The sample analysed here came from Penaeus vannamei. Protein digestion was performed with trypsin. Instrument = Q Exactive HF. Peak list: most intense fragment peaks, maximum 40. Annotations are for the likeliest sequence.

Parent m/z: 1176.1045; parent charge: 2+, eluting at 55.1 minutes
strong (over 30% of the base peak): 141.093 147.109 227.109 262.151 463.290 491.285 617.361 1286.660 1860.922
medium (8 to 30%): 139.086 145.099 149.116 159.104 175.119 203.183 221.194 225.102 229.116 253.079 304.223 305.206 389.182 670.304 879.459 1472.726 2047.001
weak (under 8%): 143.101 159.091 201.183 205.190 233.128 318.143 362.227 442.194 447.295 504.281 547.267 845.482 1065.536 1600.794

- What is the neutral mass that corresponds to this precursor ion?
  2350.194 Da; that is (m/z − 1.00728) times 2.

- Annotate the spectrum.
  175.119: y_1+ +R, 262.151: y_2+ +S, 504.281: y_4+ +LE, 617.361: y_5+ +I, 845.482: y_7+ +ID, 1286.660: y_12+, 1472.726: y_13+ +W, 1600.794: y_15+ +GA, 1860.922: y_17+ +PY, 491.285: b_1+ +(+304.21)-W, 879.459: b_5+, 1065.536: b_6+ +W, 463.290: a_1+, 229.116: internal ID, 318.143: internal PYG, 389.182: internal PYGA, 442.194: internal PASGE, 159.091: W immonium

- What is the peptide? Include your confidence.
  (+304.21)-WPYGAWPASGEIDILESR
Confidence: very strong

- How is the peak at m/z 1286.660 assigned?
  m/z 1286.660 is y_12+: the last 12 residues (PASGEIDILESR), charge 1+.

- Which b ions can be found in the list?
  b1, b5 and b6.

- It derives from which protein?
  Beta-1,3-glucan binding protein (C7M84_006199, A0A423TFV7), residues 201 to 218 (shared; other genes: 2).

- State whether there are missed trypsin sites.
  Missed cleavages: none.